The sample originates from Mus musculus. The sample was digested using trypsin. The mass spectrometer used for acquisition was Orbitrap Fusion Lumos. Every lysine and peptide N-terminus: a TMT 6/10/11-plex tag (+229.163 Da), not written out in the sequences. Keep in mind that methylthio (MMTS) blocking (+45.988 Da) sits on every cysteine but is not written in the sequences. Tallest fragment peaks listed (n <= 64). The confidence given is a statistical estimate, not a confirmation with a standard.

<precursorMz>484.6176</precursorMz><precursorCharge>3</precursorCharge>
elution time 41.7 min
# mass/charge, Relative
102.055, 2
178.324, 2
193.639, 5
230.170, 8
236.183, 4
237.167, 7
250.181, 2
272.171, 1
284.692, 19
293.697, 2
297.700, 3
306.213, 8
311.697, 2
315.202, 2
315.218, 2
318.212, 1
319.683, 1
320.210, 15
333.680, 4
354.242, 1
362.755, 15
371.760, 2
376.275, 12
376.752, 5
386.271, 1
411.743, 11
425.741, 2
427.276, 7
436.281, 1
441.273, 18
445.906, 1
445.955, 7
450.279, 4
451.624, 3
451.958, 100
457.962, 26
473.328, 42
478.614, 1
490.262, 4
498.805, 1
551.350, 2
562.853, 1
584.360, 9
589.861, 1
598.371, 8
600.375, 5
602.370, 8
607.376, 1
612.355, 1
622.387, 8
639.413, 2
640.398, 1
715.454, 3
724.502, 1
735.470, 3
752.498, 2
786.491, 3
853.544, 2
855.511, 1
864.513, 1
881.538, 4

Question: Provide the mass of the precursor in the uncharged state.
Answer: 1450.831 Da, the result of (m/z minus 1.00728) times 3.

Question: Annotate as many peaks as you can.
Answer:
376.275 → y1 +K
473.328 → y2 +P
237.167 → y2^2
602.370 → y3 +E
715.454 → y4 +I
786.491 → y5 +A
386.271 → b1 +R
193.639 → b1^2
250.181 → b2^2 +I
333.680 → b3^2 +S(ph)
425.741 → b5^2 +AI
490.262 → b6^2 +E
584.360 → y3-H2O
855.511 → y6-H3PO4
284.692 → b3-H3PO4^2
639.413 → b4-H3PO4
320.210 → b4-H3PO4^2
752.498 → b5-H3PO4
376.752 → b5-H3PO4^2
881.538 → b6-H3PO4
441.273 → b6-H3PO4^2
451.958 → prec-H3PO4^3
478.614 → prec-H2O^3
102.055 → immonium E
230.170 → intact tag

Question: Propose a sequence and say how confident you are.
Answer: RIS(ph)AIEPK
How sure: 99%

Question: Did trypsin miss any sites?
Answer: 1 left uncut: after R1.